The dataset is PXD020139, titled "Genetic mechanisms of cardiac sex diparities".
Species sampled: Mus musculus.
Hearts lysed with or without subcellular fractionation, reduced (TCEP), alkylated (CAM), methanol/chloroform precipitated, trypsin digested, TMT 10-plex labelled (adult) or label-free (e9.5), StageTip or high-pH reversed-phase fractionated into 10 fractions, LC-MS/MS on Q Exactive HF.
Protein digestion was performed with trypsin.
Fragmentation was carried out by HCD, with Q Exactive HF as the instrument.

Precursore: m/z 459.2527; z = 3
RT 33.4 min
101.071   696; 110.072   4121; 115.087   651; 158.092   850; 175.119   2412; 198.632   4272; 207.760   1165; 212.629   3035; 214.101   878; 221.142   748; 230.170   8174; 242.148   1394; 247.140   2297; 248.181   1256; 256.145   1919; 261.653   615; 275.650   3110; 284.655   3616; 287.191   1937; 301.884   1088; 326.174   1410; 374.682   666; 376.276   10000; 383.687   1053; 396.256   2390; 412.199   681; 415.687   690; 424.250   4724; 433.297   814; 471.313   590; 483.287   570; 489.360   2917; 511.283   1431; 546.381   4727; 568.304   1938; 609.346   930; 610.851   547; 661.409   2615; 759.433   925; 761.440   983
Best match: (+229.16)-GHSGM(+15.99)DGLK(+229.16) (99%)
Mods: a TMT 6/10/11-plex tag on the N-terminus, oxidation on M5 and a TMT 6/10/11-plex tag on K9
Explained intensity: 71%
Bond coverage: 8 of 8
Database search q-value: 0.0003
Protein: Collagen alpha-2(I) chain (Col1a2, Q01149)
Residues: 187-195
Protein's organism: Mus musculus
Order not shown by the fragments: none
Assignments: 376.276 -> y1; 489.360 -> y2; 546.381 -> y3; 661.409 -> y4; 287.191 -> b1; 424.250 -> b2; 212.629 -> b2(2+); 511.283 -> b3; 256.145 -> b3(2+); 568.304 -> b4; 284.655 -> b4(2+); 415.687 -> b6(2+); 247.140 -> b3-18(2+); 275.650 -> b4-18(2+); 396.256 -> a2; 483.287 -> a3; 110.072 -> imm. H; 230.170 -> tag ion